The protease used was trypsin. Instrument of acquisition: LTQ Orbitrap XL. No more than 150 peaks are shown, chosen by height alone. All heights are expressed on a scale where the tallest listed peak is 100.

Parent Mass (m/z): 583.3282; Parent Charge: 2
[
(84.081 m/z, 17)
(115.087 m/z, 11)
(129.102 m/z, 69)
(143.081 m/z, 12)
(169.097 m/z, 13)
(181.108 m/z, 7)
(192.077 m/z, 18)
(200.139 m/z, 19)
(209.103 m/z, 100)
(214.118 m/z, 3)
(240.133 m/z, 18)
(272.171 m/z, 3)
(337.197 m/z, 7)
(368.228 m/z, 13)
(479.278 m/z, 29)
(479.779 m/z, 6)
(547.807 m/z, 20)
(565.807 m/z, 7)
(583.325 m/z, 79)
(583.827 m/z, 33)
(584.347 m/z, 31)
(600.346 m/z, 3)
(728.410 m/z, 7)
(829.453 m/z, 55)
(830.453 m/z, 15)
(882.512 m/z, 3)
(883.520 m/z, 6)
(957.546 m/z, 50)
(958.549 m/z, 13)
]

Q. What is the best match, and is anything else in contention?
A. AHKTQSGALPR
Probability correct: 0.90

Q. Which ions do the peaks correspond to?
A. imm. K-NH3 84.081 | a2 181.108 | b2 209.103 | y2 272.171 | b3 337.197 | y3-NH3 368.228 | y9++ 479.278 | y9++ M+1 479.779 | y10++ 547.807 | precursor++ 583.325 | precursor++ M+1 583.827 | y6 600.346 | y7 728.410 | y8 829.453 | y8 M+1 830.453 | y9 957.546 | y9 M+1 958.549

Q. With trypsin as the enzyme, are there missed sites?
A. Uncut after K3; total 1.

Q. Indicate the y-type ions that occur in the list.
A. y2, y6, y7, y8, y9 and y10.

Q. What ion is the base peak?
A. The peak at m/z 209.103 comes from b2, that is, the first 2 residues (AH), charge 1+.

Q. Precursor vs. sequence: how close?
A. Calculated m/z: 583.3255; error: +4.7 ppm.